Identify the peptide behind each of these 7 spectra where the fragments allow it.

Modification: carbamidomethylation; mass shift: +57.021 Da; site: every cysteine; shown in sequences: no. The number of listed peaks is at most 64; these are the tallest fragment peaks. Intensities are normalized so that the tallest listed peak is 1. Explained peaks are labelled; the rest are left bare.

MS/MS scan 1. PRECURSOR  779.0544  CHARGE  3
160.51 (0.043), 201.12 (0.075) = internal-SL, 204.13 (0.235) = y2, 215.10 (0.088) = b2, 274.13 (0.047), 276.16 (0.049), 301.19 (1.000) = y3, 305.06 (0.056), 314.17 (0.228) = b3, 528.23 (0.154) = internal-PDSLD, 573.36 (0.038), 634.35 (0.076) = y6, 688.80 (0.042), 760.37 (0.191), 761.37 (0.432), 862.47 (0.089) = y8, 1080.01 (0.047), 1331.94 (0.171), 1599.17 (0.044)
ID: VDVFPDSLDEGANIDIGYIPGK at M+1, probability 90%

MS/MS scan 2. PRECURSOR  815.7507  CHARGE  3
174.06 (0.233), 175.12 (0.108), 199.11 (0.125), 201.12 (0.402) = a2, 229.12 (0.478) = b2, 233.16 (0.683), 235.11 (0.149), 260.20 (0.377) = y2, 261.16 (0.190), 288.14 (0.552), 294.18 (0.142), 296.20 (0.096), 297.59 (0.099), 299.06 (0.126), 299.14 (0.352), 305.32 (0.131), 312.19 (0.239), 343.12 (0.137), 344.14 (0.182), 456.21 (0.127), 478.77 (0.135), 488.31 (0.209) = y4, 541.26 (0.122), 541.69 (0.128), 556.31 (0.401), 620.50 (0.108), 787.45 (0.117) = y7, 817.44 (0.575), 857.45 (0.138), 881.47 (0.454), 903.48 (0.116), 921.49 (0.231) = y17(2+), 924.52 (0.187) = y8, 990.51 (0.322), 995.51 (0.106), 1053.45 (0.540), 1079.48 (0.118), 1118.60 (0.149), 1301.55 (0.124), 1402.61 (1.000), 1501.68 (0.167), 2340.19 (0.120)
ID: IDLDFAEDSTSITLHALDIDIK, probability 90%

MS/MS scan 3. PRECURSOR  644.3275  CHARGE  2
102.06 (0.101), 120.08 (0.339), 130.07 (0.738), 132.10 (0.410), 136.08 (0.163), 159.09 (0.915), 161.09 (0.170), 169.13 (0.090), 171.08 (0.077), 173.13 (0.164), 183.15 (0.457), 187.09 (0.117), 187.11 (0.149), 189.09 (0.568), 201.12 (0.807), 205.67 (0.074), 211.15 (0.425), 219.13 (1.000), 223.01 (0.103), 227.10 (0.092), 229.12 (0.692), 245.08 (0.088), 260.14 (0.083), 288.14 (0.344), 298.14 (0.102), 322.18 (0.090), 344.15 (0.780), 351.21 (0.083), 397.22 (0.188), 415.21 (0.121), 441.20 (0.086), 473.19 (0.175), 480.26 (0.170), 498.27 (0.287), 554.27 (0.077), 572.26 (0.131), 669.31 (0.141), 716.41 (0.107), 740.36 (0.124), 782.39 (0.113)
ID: none found

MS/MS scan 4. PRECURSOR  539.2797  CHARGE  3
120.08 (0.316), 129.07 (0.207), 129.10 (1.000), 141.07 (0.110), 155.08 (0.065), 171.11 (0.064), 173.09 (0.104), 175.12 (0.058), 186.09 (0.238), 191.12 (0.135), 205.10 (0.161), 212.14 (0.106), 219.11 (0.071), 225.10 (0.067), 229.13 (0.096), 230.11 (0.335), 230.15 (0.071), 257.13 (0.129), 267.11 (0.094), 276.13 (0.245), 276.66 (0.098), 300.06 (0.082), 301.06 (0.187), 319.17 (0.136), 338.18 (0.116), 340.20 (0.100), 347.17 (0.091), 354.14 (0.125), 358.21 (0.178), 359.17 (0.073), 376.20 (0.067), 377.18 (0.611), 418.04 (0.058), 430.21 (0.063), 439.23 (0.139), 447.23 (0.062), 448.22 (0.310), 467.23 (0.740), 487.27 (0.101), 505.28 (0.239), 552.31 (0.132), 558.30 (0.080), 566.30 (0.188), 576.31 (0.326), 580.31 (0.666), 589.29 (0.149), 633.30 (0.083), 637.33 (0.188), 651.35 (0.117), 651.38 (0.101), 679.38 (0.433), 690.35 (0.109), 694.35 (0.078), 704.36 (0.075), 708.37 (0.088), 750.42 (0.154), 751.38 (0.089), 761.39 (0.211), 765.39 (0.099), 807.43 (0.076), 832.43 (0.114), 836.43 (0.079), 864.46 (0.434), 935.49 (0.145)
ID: unknown

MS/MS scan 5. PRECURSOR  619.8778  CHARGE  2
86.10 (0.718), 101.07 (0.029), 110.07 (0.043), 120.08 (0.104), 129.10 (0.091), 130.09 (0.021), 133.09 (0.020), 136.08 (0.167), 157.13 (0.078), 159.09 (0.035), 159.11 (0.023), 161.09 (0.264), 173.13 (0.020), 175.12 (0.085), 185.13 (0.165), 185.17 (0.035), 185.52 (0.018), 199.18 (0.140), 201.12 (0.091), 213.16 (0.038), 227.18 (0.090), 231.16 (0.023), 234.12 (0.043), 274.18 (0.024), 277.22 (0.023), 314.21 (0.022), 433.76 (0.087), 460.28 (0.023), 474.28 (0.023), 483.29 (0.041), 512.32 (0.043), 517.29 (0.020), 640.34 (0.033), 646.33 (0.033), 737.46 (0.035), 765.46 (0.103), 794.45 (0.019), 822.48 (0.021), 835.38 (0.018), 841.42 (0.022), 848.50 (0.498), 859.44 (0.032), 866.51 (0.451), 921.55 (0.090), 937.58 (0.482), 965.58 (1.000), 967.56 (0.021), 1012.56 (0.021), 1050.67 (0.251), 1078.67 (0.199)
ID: no peptide assigned

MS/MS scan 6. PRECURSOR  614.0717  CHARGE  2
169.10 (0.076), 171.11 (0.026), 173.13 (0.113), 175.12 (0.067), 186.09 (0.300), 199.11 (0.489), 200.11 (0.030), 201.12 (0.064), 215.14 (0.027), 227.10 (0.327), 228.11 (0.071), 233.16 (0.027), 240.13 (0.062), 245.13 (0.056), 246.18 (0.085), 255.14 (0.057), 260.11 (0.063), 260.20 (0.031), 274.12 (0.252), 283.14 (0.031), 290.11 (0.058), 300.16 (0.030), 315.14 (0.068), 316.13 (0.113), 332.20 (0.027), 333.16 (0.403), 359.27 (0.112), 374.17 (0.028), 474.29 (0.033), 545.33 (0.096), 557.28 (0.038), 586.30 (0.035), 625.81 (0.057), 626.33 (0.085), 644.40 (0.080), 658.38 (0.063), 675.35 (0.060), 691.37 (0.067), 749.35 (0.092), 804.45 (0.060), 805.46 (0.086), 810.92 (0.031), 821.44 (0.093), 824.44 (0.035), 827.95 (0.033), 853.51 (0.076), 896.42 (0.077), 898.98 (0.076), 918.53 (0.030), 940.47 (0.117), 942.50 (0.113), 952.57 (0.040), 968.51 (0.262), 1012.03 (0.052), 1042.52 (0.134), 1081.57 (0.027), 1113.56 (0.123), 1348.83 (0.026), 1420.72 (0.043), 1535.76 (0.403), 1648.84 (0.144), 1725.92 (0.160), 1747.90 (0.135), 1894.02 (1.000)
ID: unidentified

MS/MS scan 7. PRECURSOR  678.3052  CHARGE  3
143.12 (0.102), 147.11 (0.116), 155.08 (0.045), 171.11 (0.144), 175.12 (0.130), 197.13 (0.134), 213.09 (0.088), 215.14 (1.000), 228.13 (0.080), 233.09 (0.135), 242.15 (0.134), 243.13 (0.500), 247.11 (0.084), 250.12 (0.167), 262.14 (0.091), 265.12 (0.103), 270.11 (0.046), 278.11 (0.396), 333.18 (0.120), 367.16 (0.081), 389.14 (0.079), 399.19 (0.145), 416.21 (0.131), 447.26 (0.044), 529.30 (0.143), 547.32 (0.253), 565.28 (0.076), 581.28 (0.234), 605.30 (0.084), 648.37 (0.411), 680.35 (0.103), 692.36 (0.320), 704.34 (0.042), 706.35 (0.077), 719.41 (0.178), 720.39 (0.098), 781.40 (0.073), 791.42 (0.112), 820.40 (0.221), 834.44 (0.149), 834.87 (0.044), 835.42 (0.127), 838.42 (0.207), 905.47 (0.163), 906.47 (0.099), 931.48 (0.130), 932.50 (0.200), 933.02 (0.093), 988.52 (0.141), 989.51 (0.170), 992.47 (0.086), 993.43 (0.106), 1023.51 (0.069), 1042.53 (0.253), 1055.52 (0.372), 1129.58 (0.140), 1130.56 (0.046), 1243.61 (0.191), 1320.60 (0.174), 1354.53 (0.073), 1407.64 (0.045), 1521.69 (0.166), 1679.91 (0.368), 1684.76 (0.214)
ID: unidentified

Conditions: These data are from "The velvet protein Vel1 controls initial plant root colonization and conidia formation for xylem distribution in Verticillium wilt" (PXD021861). Sample organism: Verticillium dahliae JR2. Proteolysis was carried out with trypsin. MS/MS acquired on Q Exactive HF. Fragment m/z values are singly charged equivalents where a charge could be assigned, and as recorded otherwise.